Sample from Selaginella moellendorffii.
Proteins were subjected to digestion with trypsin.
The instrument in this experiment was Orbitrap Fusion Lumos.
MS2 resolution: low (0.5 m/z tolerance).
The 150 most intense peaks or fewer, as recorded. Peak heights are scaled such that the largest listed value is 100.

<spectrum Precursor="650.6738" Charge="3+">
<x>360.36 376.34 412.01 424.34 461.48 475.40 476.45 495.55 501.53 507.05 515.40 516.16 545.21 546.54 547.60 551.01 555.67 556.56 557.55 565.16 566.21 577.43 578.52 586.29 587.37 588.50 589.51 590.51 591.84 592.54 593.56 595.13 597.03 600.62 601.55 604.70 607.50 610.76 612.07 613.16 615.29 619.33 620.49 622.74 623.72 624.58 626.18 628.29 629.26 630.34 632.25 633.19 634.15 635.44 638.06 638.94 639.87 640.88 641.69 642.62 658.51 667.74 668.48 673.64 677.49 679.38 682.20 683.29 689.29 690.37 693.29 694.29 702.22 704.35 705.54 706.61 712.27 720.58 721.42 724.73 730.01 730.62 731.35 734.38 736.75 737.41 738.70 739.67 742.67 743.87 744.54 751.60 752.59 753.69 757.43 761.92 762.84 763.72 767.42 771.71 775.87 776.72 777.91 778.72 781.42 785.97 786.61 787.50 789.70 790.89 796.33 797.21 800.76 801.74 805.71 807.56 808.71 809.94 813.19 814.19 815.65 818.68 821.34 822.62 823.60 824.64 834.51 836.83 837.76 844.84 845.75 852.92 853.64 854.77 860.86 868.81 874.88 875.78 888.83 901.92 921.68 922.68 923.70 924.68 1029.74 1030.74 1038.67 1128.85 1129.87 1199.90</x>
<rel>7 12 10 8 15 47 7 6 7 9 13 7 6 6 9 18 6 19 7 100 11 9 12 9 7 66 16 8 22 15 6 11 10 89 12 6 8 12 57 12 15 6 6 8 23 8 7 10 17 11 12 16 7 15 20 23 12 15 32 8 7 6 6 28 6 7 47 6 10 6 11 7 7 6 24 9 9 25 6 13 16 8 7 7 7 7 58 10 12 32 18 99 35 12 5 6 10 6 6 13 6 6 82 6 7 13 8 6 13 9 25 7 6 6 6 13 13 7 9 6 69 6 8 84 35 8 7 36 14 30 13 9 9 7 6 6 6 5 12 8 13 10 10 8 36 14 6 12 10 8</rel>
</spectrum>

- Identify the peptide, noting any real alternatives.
  KLDANYPGGLVAYIDNAR
Estimated confidence: high, 99%
Not ruled out: none in contention

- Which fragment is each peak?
  360.36 -> y3, 475.40 -> y4, 476.45 -> y4 isotope, 515.40 -> b10²⁺, 546.54 -> y10²⁺, 565.16 -> b11²⁺, 588.50 -> y5, 589.51 -> y5 isotope, 600.62 -> b12²⁺, 623.72 -> y12²⁺, 682.20 -> b13²⁺, 705.54 -> b6, 706.61 -> b6 isotope, 738.70 -> b14²⁺, 751.60 -> y6, 752.59 -> y6 isotope, 796.33 -> b15²⁺, 822.62 -> y7, 823.60 -> y7 isotope, 888.83 -> b17²⁺, 921.68 -> y8, 1029.74 -> b10, 1030.74 -> b10 isotope, 1128.85 -> b11, 1129.87 -> b11 isotope, 1199.90 -> b12

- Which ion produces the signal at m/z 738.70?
  What appears at m/z 738.70 is b14²⁺, namely the first 14 residues (KLDANYPGGLVAYI), charge 2+.

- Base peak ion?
  It is b11²⁺ at m/z 565.16: the first 11 residues (KLDANYPGGLV), charge 2+.

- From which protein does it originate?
  UTP-monosaccharide-1-phosphate uridylyltransferase (SELMODRAFT_100378, D8RS34), residues 39 to 56 (other genes whose proteins hold it: 1).

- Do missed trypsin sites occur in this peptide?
  1 left uncut: after K1.